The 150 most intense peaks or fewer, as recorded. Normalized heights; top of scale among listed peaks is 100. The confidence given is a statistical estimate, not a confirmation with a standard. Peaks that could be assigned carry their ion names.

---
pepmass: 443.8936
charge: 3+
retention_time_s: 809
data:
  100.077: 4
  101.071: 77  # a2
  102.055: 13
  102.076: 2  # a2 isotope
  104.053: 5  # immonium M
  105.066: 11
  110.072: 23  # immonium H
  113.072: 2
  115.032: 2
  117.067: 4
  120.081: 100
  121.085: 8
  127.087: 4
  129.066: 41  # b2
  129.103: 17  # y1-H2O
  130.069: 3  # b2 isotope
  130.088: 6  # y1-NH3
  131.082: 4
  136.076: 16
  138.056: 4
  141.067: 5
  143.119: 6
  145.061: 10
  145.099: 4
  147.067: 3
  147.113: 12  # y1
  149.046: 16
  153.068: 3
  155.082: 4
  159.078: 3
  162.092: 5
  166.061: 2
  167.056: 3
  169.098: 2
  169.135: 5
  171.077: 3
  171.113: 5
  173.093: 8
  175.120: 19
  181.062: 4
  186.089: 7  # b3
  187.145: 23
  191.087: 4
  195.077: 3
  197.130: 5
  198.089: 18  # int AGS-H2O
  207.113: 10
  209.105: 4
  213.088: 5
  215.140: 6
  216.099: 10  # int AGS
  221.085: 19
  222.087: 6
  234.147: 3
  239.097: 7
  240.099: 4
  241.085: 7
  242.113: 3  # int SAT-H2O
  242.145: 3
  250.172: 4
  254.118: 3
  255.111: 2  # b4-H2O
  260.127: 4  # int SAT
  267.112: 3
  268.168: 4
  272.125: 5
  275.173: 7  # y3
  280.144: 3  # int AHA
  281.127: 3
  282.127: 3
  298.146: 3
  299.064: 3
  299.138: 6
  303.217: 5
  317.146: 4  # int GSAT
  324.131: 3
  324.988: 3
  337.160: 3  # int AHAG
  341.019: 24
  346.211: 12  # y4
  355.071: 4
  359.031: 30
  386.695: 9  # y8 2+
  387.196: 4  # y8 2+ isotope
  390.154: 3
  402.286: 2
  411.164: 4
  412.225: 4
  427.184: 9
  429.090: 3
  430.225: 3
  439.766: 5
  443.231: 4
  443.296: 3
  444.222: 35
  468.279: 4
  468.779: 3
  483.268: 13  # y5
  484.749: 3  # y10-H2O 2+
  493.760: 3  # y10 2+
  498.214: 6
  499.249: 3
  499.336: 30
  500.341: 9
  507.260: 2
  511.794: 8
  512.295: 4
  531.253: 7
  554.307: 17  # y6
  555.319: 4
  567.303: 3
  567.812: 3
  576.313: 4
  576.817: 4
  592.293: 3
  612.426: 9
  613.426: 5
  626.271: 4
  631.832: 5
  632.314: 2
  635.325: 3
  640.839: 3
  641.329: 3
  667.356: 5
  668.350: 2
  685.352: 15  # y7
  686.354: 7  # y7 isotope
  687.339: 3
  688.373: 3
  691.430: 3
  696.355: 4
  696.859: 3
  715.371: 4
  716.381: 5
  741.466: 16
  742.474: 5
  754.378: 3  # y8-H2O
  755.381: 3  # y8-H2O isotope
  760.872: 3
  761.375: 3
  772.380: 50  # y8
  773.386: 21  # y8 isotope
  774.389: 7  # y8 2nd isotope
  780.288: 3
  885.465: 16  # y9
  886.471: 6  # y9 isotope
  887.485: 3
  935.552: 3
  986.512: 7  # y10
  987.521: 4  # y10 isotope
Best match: GAGSATLSMAHAGAK [almost certain]
PTMs: none | Formula: C54H92N18O19S | Mass error: +6.2 ppm | Intensity explained: 37% | Protein match: Malate dehydrogenase, mitochondrial (MDH1, P17505) | Protein positions: 237-251 | Neutral mass: 1328.659 Da | Specificity: one end was not made by the enzyme | Stretches of unproven order: G1-A2, S4-A5, G13-A14

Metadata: The sample comes from Saccharomyces cerevisiae. Recorded for this sample: material: mitochondria; genotype: fmp40 deletion; method: Orbitrap Exploris 480, DDA positive mode. The digesting enzyme was trypsin. Fragmentation was carried out by HCD.